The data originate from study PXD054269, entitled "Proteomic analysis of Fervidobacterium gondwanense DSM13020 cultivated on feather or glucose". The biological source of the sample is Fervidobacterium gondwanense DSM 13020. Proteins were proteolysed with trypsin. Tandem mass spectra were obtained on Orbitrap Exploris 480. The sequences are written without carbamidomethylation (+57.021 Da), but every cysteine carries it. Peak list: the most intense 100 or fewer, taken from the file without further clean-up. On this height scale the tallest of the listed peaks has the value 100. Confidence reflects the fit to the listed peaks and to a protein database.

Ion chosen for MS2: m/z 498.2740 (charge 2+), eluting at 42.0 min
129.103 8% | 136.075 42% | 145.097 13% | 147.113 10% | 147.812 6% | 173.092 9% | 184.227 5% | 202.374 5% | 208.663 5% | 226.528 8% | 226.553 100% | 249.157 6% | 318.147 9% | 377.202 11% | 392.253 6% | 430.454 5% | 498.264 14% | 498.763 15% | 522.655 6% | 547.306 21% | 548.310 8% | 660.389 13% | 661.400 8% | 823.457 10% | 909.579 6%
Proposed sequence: ATYLGLTEK
Confidence in the match: near certain, 99%
Modified residues: none
Formula: C45H74N10O15
Theoretical neutral mass: 994.5335 Da
Precursor mass error: -0.1 ppm
Bond coverage: 5 of 8
Protein: pullulanase (SAMN02745226_01918, A0A1M7TEW2)
Precursor neutral mass: 994.533 Da
Residues the ladder does not order: A1-T2, G5-L6, T7-E8
Peak labels:
* 129.10 = y1-H2O
* 136.08 = imm(Y)
* 145.10 = a2
* 147.11 = y1
* 173.09 = b2
* 318.15 = b3-H2O
* 377.20 = y3
* 547.31 = y5
* 548.31 = y5 13C
* 660.39 = y6
* 823.46 = y7